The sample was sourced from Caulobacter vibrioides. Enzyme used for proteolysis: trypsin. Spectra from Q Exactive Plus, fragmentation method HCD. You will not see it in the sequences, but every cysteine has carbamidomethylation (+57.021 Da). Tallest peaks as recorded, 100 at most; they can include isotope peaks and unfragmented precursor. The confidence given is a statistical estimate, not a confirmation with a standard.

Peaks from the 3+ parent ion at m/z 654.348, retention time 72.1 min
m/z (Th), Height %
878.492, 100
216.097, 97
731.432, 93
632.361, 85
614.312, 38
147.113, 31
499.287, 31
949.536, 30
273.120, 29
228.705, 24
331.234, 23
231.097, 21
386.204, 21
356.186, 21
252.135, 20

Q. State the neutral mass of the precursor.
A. With 1.00728 as the proton mass, (m/z − 1.00728) × 3 = 1960.022 Da.

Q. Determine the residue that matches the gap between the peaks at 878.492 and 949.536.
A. It works out to 71.044, which fits alanine (A) (residue mass 71.037).

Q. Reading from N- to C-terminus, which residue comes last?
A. It is lysine (K).

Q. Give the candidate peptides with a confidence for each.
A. SQGLIDPATEAFVDSVLAK
Est. probability: 99%

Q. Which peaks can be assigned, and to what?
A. 147.11: y1 +K | 331.23: y3 +LA | 632.36: y6 +DSV | 731.43: y7 +V | 878.49: y8 +F | 949.54: y9 +A | 216.10: b2 +SQ | 273.12: b3 +G | 386.20: b4 +L | 499.29: b5 +I | 614.31: b6 +D | 231.10: internal TE